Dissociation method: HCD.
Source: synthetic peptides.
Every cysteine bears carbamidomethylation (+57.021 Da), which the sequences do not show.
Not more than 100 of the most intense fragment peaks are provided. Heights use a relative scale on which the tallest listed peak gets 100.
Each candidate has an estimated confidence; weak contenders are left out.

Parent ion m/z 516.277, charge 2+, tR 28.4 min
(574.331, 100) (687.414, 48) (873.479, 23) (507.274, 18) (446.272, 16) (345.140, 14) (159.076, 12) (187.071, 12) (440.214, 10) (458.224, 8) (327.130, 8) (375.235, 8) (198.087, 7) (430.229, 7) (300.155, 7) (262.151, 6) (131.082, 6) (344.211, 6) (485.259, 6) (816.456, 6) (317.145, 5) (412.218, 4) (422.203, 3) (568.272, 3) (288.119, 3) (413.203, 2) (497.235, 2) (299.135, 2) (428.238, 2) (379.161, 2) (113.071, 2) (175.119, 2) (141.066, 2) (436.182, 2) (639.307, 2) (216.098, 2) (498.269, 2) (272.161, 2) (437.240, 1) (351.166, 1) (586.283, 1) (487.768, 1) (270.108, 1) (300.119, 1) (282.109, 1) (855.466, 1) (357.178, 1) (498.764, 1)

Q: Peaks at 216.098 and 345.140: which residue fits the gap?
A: Delta = 129.042; match: glutamate (E) (residue mass 129.043).

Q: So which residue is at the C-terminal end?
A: Arginine, i.e. R.

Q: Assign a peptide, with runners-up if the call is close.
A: GTGELGAALSR
Confidence in the match: 99%

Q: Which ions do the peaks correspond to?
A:
131.08,a2
141.07,b2-H2O
159.08,b2
175.12,y1
187.07,internal GE
198.09,b3-H2O
216.10,b3
262.15,y2
270.11,internal TGE-H2O
272.16,internal ALS
288.12,internal TGE
300.16,internal GEL
317.15,a4
327.13,b4-H2O
344.21,y7 2+
345.14,b4
357.18,internal GELG
375.24,y3
428.24,y9-H2O 2+
430.23,a5
437.24,y9 2+
440.21,b5-H2O
446.27,y4
458.22,b5
487.77,y10 2+
497.24,b6-H2O
507.27,prec-H2O 2+
568.27,b7-H2O
574.33,y6
586.28,b7
639.31,b8-H2O
687.41,y7
816.46,y8
855.47,y9-H2O
873.48,y9

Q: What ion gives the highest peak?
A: The signal at m/z 574.331 is annotated y6: the last 6 residues (GAALSR), charge 1+.

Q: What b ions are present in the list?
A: b2, b3, b4, b5 and b7.

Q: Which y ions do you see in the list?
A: y1, y2, y3, y4, y6, y7, y8, y9 and y10.